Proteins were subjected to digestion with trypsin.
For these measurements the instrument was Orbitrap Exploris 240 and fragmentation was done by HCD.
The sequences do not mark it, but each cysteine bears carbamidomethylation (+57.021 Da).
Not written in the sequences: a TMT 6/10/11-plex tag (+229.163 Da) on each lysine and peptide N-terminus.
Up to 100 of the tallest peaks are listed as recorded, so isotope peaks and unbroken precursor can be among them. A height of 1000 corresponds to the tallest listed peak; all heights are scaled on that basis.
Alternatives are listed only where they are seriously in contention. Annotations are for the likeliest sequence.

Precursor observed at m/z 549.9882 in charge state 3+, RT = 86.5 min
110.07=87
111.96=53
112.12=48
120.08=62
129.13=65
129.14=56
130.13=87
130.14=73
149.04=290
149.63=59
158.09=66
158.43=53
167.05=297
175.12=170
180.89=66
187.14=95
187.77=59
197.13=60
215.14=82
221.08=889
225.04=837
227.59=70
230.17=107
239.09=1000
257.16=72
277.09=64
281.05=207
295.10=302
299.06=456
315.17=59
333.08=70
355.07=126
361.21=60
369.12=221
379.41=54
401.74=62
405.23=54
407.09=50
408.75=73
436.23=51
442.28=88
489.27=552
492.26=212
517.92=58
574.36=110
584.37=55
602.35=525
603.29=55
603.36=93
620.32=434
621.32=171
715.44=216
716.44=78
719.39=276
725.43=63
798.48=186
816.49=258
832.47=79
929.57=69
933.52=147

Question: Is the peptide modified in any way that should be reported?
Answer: No, nothing to report.

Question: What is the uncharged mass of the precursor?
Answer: That works out to 1646.943 Da: (m/z − 1.00728) × 3.

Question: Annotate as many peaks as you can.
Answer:
b2: 489.27
b3: 602.35
y5: 620.32
y6: 719.39
b5: 816.49
b4: 715.44
y4: 492.26
b5-H2O: 798.48
y5+i: 621.32
y1: 175.12
y8: 933.52
a3: 574.36
cleaved tag: 230.17
b3+i: 603.36
reporter ion: 130.13
y7: 832.47
b4+i: 716.44
reporter ion: 130.14
y2-NH3: 257.16
b6: 929.57
y1-NH3: 158.09
reporter ion: 129.13
b1: 361.21
internal VQS: 315.17
reporter ion: 129.14
y5-NH3: 603.29
y3: 405.23

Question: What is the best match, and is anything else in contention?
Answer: MQLLTLVQSMVR [0.99]

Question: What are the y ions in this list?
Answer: y1, y3, y4, y5, y6, y7 and y8.

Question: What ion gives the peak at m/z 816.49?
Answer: m/z 816.49: b5, the first 5 residues (MQLLT), charge 1+.

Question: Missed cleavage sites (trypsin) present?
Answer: There are none.

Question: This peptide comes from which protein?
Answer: GTPase IMAP family member 4 (Gimap4, Q99JY3), residues 203 to 214.